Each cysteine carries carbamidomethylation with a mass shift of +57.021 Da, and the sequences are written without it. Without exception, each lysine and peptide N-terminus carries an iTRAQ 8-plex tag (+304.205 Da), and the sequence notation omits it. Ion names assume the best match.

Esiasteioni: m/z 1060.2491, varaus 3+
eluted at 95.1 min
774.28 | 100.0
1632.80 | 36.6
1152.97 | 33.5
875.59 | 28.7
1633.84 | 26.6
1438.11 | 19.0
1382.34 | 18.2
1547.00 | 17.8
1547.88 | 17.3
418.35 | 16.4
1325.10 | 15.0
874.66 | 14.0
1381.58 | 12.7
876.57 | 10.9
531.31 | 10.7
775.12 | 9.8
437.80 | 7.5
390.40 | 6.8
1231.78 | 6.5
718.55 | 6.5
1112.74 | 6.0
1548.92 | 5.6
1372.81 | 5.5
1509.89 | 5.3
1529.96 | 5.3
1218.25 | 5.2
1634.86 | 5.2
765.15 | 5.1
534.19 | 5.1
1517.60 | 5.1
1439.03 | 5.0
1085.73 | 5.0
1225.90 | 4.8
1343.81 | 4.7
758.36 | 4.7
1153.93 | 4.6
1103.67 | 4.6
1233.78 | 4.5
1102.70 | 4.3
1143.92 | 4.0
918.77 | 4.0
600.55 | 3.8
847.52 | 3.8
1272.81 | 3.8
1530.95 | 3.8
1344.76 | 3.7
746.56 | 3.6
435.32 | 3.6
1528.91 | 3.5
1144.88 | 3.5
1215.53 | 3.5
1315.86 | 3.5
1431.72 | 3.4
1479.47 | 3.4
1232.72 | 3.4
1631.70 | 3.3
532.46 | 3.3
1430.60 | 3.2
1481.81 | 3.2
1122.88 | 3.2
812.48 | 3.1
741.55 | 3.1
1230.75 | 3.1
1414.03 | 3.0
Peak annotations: 435.32 is y3, 718.55 is y6, 874.66 is y7, 437.80 is y7(2+), 1102.70 is y9, 1547.00 is y13, 774.28 is y13(2+), 918.77 is y16(2+), 1325.10 is y24(2+), 1381.58 is y25(2+), 418.35 is b1, 531.31 is b2, 746.56 is b4, 875.59 is b5, 1230.75 is b9, 1343.81 is b10, 1632.80 is b13, 1085.73 is y9-NH3, 1529.96 is y13-NH3, 600.55 is b3-H2O, 390.40 is a1, 1152.97 is y21(2+) or b19(2+), 532.46 is b2 13C, 876.57 is b5 13C, 1344.76 is b10 13C, 1530.95 is y13-NH3 13C, 1547.88 is y13 13C, 1633.84 is b13 13C
First choice: LLSQEPSNGISSDPTVFLDRLAVIFR
Match probability: 99%
PTMs: only the fixed ones
Matched intensity: 69%
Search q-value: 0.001
From protein: Transportin 3 (Tnpo3, D4AAM0)
Measured neutral mass: 3177.725 Da

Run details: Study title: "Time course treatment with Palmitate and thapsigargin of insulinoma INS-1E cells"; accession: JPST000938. The specimen is from Rattus rattus. Conditions of this sample: material: INS-1E insulinoma cells; strain: INS-1E. enzyme=trypsin. The mass spectrometer used was LTQ Orbitrap Velos, with CID as the fragmentation method. Fragments were measured at unit resolution, so match them within 0.5 m/z.